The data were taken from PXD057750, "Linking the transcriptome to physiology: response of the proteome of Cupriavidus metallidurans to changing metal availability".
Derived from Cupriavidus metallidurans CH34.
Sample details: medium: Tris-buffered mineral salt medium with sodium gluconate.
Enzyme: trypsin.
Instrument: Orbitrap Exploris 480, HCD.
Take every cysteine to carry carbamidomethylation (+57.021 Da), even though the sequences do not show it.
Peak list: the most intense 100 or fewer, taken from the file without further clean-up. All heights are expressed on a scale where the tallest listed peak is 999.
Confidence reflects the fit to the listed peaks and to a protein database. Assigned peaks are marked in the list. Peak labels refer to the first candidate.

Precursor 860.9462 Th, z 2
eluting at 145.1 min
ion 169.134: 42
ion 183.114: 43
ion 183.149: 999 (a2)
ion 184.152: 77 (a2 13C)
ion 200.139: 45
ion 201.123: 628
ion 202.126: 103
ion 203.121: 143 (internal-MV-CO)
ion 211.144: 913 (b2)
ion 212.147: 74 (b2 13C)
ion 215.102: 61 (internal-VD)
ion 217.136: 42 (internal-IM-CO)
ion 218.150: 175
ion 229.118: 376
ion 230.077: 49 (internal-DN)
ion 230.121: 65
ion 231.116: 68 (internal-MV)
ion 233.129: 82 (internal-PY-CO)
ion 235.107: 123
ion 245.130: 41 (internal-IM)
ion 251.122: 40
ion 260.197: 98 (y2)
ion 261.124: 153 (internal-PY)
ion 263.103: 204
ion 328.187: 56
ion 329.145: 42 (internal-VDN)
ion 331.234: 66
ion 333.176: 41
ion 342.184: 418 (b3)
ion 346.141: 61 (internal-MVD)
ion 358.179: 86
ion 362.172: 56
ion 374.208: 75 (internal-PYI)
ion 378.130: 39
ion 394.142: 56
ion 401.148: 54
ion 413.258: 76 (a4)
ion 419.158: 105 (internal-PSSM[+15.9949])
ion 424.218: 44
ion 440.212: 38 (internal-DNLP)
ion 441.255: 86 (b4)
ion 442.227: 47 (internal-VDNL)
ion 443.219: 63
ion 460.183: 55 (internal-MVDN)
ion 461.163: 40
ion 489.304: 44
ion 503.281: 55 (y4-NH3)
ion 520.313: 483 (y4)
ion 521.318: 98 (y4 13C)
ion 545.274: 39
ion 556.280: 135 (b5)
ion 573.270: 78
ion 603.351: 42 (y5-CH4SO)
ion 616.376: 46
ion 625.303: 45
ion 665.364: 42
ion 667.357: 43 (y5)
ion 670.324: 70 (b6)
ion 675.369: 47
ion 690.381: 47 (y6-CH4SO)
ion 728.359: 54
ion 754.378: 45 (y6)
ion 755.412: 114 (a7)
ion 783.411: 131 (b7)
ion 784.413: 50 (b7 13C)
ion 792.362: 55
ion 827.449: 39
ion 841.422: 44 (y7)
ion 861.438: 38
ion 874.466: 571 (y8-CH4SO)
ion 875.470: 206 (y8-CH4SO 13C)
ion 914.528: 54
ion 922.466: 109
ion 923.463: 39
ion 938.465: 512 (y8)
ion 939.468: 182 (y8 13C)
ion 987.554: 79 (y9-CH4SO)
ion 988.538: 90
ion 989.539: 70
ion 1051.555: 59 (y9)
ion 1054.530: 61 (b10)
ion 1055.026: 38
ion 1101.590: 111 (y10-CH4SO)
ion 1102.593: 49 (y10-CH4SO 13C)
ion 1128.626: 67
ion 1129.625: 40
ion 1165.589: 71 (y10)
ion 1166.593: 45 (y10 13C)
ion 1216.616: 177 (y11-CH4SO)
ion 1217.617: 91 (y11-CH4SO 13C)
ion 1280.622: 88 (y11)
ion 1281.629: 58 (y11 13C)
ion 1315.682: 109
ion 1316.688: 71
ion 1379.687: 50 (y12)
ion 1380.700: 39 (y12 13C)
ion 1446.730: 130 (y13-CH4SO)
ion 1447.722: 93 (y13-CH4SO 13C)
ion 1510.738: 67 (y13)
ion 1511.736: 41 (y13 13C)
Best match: PIMVDNLPSSM[+15.9949]PYIK - 0.90
Modifications: oxidation on M11; Formula: C77H125N17O23S2; Calculated mass: 1719.8576 Da; Error: +11.8 ppm; From protein: Extra-cytoplasmic Solute Receptor protein (bug, Q1LR19); Location: 202-216; Measured neutral mass: 1719.878 Da; Specificity: one end was not made by the enzyme; Residues the ladder does not order: P1-I2, P12-Y13, I14-K15